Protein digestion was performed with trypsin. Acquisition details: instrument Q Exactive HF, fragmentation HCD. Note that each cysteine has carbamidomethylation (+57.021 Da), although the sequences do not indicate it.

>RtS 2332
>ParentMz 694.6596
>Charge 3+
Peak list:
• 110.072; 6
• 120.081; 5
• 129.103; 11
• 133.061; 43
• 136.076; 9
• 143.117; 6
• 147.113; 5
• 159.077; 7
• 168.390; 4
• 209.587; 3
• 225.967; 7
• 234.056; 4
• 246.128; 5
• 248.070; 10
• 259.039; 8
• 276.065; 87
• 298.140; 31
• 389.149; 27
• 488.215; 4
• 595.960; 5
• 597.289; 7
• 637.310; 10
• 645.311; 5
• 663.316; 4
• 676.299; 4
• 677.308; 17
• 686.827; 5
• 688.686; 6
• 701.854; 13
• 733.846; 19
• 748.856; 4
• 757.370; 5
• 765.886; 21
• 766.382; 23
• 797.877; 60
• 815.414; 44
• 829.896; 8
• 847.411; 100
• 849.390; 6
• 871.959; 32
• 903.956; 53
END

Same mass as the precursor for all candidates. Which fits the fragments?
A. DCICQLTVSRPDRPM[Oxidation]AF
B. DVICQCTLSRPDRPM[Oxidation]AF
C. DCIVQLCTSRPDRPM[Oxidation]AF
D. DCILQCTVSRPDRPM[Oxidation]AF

DCIVQLCTSRPDRPM[Oxidation]AF, choice C. The matched b and y ions number 6 for A, 5 for B, 11 for C and 6 for D.

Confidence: 0.95
Explained peaks:
| m/z | ion |
|---|---|
| 637.310 | y5 |
| 849.390 | y7 |
| 597.289 | y10++ |
| 677.308 | y11++ |
| 733.846 | y12++ |
| 797.877 | y13++ |
| 847.411 | y14++ |
| 903.956 | y15++ |
| 276.065 | b2 |
| 389.149 | b3 |
| 488.215 | b4 |
| 815.414 | y14-CH4SO++ |
| 871.959 | y15-CH4SO++ |
| 248.070 | a2 |
| 120.081 | F immonium |